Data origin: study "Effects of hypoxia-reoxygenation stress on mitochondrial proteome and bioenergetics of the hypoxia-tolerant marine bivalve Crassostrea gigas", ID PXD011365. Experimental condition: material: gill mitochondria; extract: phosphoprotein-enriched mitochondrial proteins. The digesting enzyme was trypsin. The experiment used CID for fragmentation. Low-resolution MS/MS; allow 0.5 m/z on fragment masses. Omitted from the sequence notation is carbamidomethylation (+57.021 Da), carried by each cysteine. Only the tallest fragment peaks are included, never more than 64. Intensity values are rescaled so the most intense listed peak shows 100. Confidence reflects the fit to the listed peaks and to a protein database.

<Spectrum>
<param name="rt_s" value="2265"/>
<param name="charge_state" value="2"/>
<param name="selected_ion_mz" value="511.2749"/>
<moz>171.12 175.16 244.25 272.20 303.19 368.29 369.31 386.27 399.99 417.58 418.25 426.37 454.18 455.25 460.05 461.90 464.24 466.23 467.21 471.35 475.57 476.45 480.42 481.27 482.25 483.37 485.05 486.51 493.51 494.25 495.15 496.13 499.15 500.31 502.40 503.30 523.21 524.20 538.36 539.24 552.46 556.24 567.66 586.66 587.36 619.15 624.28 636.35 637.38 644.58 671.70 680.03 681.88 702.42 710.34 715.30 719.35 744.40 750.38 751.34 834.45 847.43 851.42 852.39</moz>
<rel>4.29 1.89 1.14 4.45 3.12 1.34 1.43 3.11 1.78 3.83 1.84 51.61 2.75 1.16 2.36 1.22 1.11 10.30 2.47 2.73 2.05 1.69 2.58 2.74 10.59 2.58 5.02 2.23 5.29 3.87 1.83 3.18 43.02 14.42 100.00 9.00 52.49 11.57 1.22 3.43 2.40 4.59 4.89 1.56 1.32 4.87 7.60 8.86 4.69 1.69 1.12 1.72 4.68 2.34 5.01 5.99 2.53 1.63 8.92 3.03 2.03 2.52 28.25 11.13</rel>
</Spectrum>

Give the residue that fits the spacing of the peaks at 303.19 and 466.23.
The two peaks differ by 163.04; this matches tyrosine (Y), residue mass 163.06.

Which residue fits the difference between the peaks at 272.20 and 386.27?
Between the peaks lies a gap of 114.07, matching asparagine (N), for which the residue mass is 114.04.

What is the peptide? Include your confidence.
AVTNLGYQR
Confidence in the match: high, 99%

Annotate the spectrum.
171.12 b2; 175.16 y1; 272.20 b3; 303.19 y2; 386.27 b4; 426.37 y7++; 466.23 y3; 467.21 y3 isotope; 481.27 b5-H2O; 482.25 b5-NH3; 483.37 b5-NH3 isotope; 499.15 b5; 500.31 b5 isotope; 502.40 parent-H2O++; 523.21 y4; 524.20 y4 isotope; 539.24 b6-NH3; 556.24 b6; 636.35 y5; 637.38 y5 isotope; 702.42 b7-NH3; 719.35 b7; 750.38 y6; 751.34 y6 isotope; 834.45 y7-NH3; 847.43 b8; 851.42 y7; 852.39 y7 isotope

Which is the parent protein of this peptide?
UPF0451 protein C17orf61-like protein (CGI_10002519, K1PKR2), residues 15 to 23 (shared; other genes: 2).